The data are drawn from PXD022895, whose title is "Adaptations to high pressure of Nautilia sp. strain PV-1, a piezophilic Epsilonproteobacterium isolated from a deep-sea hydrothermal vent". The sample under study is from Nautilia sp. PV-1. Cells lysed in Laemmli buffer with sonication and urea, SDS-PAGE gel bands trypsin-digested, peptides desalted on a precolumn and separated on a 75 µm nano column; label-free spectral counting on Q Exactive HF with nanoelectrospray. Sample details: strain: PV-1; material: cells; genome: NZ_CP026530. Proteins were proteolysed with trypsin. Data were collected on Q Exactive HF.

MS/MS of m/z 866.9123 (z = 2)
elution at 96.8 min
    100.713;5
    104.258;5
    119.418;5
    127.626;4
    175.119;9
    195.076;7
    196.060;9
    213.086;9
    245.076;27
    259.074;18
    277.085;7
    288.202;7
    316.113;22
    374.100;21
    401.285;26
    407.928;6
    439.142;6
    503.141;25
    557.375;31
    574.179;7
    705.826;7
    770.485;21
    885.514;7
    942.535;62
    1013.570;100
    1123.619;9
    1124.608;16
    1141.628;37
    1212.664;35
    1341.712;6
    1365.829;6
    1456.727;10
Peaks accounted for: 175.119 (y1+), 213.086 (b2-CH4SO+), 245.076 (int. DE), 259.074 (b2-H2O+), 277.085 (b2+), 288.202 (y2+), 316.113 (int. DEA), 374.100 (b3-H2O+), 401.285 (y3+), 503.141 (b4-H2O+), 557.375 (y5+), 574.179 (b5-H2O+), 770.485 (y7+), 885.514 (y8+), 942.535 (y9+), 1013.570 (y10+), 1123.619 (y11-H2O+), 1124.608 (y11-NH3+), 1141.628 (y11+), 1212.664 (y12+), 1341.712 (y13+), 1456.727 (y14+)
Likeliest peptide: EM[Oxidation]DEAQAGDNVGVLLR
Assignment confidence: very high
Other possibilities: none
Modified residues: oxidation on M2 | Calculated monoisotopic mass: 1731.8098 Da | Precursor mass error: +0.2 ppm | Cleavages seen: 12 of 15 | Neutral mass: 1731.810 Da | Order taken from the database: E1-M2, N10-V11, G12-V13